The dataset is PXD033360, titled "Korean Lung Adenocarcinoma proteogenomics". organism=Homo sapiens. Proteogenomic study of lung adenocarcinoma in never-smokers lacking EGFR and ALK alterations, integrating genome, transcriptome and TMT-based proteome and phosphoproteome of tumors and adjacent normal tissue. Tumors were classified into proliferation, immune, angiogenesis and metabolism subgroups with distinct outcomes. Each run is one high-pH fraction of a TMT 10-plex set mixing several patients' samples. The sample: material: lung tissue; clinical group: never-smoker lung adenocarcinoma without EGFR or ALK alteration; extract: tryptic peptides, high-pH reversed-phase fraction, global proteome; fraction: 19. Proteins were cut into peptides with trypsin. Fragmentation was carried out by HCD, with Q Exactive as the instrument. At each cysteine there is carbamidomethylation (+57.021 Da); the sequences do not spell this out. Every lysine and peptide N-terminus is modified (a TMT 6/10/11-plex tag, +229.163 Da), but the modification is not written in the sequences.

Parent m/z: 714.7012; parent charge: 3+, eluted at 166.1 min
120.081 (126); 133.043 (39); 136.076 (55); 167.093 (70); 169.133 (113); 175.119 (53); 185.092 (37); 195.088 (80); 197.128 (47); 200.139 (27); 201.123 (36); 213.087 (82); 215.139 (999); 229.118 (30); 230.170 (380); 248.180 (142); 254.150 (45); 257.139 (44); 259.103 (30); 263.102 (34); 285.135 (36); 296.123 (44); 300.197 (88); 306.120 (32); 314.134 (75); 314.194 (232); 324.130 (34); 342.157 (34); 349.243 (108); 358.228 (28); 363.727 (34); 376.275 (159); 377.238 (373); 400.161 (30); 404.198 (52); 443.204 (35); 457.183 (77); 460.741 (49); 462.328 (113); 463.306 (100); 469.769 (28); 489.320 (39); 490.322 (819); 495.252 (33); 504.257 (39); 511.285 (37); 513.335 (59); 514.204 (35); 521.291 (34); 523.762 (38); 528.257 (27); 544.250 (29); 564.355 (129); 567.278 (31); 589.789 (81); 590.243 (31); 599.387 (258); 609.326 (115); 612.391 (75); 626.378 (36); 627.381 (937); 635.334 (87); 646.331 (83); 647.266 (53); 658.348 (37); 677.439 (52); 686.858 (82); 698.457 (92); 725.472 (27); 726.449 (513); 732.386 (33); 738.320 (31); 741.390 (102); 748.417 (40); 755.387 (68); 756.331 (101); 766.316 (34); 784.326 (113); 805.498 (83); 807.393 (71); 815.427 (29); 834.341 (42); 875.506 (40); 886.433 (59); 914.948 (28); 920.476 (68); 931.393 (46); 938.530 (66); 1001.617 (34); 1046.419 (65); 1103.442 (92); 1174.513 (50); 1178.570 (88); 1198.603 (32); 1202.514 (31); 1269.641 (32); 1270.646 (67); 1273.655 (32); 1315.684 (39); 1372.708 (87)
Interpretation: FLHVPDTFEGHFDGVPV, probability 99%
Monoisotopic mass: 2141.0785 Da
Intensity explained: 66%
Bond coverage: 11 of 16
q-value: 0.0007
Protein match: Inter-alpha-trypsin inhibitor heavy chain H2 (ITIH2, P19823)
Position in protein: 223-239
Protein's organism: Homo sapiens
Observed mass: 2141.082 Da
Termini: one end was not made by the enzyme
Stretches of unproven order: P5-D6, T7-E9, F12-D13, P16-V17
Ion assignments:
* 120.08 = immonium F
* 167.09 = internal-GH-CO
* 185.09 = internal-PD-CO
* 195.09 = internal-GH
* 197.13 = y2-H2O+
* 213.09 = internal-PD
* 215.14 = y2+
* 230.17 = whole tag
* 254.15 = internal-GVP
* 257.14 = internal-HF-CO
* 263.10 = internal-FD
* 285.14 = internal-HF
* 296.12 = internal-PDT-H2O
* 306.12 = internal-EGH-H2O
* 314.13 = internal-PDT
* 314.19 = b3++
* 324.13 = internal-EGH
* 342.16 = internal-GHF
* 349.24 = a1+
* 363.73 = b4++
* 377.24 = b1+
* 400.16 = internal-HFD
* 457.18 = internal-GHFD
* 462.33 = a2+
* 469.77 = b6++
* 490.32 = b2+
* 511.29 = b7-H2O++
* 590.24 = internal-PDTFE
* 599.39 = a3+
* 627.38 = b3+
* 647.27 = internal-PDTFEG
* 658.35 = b9++
* 686.86 = b10++
* 698.46 = a4+
* 726.45 = b4+
* 755.39 = b11++
* 805.50 = b5-H2O+
* 886.43 = b13++
* 914.95 = b14++
* 938.53 = b6+
* 1315.68 = b9+
* 1372.71 = b10+